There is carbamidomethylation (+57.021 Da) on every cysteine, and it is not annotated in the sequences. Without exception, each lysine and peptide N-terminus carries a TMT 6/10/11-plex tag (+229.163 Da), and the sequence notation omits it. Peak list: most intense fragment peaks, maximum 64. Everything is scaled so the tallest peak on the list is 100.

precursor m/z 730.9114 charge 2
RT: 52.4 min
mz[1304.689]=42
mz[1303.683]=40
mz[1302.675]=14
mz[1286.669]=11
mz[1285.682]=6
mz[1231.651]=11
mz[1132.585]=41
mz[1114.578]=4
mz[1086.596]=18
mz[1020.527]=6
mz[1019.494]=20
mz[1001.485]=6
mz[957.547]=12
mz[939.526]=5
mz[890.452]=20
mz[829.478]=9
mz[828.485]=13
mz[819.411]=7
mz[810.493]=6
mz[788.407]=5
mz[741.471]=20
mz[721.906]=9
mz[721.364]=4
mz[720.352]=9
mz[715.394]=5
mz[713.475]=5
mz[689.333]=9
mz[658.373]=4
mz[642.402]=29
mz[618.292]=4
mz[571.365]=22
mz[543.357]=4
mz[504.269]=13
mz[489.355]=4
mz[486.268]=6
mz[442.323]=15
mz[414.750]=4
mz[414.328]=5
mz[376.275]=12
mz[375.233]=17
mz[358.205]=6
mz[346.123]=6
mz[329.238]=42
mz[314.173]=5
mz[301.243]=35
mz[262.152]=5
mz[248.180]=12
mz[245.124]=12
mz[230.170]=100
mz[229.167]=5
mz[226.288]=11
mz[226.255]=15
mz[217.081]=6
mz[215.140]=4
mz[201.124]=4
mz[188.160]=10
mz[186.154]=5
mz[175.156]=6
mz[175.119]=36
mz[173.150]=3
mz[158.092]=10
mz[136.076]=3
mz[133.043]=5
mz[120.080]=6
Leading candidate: VIEAVSEELSR
Conf.: 0.99
Mods: only the fixed ones
Precursor error: -0.2 ppm
Matched intensity: 64%
Bond coverage: 9 of 10
Species: Homo sapiens
Assignments: 158.092 y1-NH3 | 175.119 y1 | 201.124 internal LS | 217.081 internal SE | 230.170 intact tag | 245.124 y2-NH3 | 262.152 y2 | 301.243 a1 | 314.173 internal IEA | 329.238 b1 | 346.123 internal SEE | 358.205 y3-NH3 | 375.233 y3 | 414.328 a2 | 442.323 b2 | 486.268 y4-H2O | 571.365 b3 | 642.402 b4 | 713.475 a5 | 720.352 y6 | 721.906 prec-H2O²⁺ | 741.471 b5 | 810.493 b6-H2O | 819.411 y7 | 890.452 y8 | 939.526 b7-H2O | 957.547 b7 | 1001.485 y9-H2O | 1019.494 y9 | 1086.596 b8 | 1114.578 y10-H2O | 1132.585 y10

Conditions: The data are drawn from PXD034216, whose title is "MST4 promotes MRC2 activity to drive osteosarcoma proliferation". The sample comes from Homo sapiens. Experimental condition: strain: SaOS-2; material: osteosarcoma cells; tmt mix: MST4 overexpression and empty vector control, three replicates each. Digest: trypsin. Recorded with HCD fragmentation (instrument: Orbitrap Fusion).